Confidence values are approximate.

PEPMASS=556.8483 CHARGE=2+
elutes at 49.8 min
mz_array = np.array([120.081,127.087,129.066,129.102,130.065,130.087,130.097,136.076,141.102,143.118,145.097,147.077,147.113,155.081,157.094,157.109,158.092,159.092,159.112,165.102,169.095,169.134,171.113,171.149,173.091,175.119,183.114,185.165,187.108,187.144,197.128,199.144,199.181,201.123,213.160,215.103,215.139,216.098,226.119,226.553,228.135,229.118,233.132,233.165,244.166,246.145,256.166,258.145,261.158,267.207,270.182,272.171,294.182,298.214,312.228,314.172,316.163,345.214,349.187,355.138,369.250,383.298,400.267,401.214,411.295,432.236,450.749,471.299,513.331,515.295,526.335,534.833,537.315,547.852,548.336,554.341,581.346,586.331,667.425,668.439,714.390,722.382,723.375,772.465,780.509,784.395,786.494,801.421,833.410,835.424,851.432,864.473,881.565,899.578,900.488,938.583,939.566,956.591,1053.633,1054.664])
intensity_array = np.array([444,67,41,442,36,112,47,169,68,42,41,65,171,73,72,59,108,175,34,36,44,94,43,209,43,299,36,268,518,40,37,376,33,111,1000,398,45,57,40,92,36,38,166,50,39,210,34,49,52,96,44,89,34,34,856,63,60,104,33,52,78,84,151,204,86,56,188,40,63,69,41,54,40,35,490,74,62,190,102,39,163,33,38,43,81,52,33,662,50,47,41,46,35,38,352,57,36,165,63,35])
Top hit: RGLNLILTGR
Confidence: fairly high, 90%
Theoretical neutral mass: 1111.6826 Da
Share of listed intensity explained: 14%
Bond coverage: 8 of 9
Taxon: Fervidobacterium pennivorans
Order not shown by the fragments: N4-L5
Fragment assignments:
* 175.119 = y_1 +R
* 786.494 = y_7
* 899.578 = y_8 +L
* 956.591 = y_9 +G
* 554.341 = b_5
* 667.425 = b_6 +I
* 780.509 = b_7 +L
* 881.565 = b_8 +T
* 938.583 = b_9 +G
* 157.109 = y_1-H2O
* 158.092 = y_1-NH3
* 316.163 = y_3-NH3
* 939.566 = y_9-NH3
* 537.315 = b_5-NH3
* 547.852 = precursor-H2O++
* 548.336 = precursor-NH3++

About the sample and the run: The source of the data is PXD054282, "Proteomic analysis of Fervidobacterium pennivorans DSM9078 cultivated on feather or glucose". The origin of the sample is Fervidobacterium pennivorans DSM 9078. Conditions of this sample: strain: DSM 9078; genome: CP003260. For digestion, trypsin was used. Data acquired on Orbitrap Exploris 480.